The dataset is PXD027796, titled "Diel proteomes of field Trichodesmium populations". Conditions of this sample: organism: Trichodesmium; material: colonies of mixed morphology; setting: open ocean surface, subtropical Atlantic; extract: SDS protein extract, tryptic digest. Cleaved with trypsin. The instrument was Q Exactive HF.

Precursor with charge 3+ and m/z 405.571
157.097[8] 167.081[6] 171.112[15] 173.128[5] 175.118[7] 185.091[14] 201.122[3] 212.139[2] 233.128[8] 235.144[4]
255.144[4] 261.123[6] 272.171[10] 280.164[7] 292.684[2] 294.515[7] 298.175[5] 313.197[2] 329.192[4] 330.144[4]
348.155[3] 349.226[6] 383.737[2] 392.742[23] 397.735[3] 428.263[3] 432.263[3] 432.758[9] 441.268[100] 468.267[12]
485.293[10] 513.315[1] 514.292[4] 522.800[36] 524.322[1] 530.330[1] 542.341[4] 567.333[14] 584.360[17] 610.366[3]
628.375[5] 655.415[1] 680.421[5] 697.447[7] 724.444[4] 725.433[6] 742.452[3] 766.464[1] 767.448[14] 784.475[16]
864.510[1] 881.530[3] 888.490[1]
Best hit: SVFPSIVGRPR - firm
Modifications: none; Molecular formula: C55H91N17O14; Monoisotopic mass: 1213.6931 Da; Intensity explained: 73%; Bonds covered: 7 of 10; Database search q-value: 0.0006; Measured neutral mass: 1213.691 Da
Labelled peaks:
- y1, 175.12
- y2, 272.17
- y4, 485.29
- y5, 584.36
- y5²⁺, 292.68
- y6, 697.45
- y6²⁺, 349.23
- y7, 784.48
- y7²⁺, 392.74
- y8, 881.53
- y8²⁺, 441.27
- y8³⁺, 294.52
- y2-NH3, 255.14
- y4-NH3, 468.27
- y5-NH3, 567.33
- y6-NH3, 680.42
- y7-H2O, 766.46
- y7-NH3, 767.45
- y7-H2O²⁺, 383.74
- y8-NH3, 864.51
- y8-H2O²⁺, 432.26
- y8-NH3²⁺, 432.76
- internal VG, 157.10
- internal PS-H2O, 167.08
- internal SI-CO, 173.13
- internal PS, 185.09
- internal SI, 201.12
- internal PSI-H2O, 280.16
- internal PSI, 298.18
- internal VGR, 313.20
- internal PSIVGR, 610.37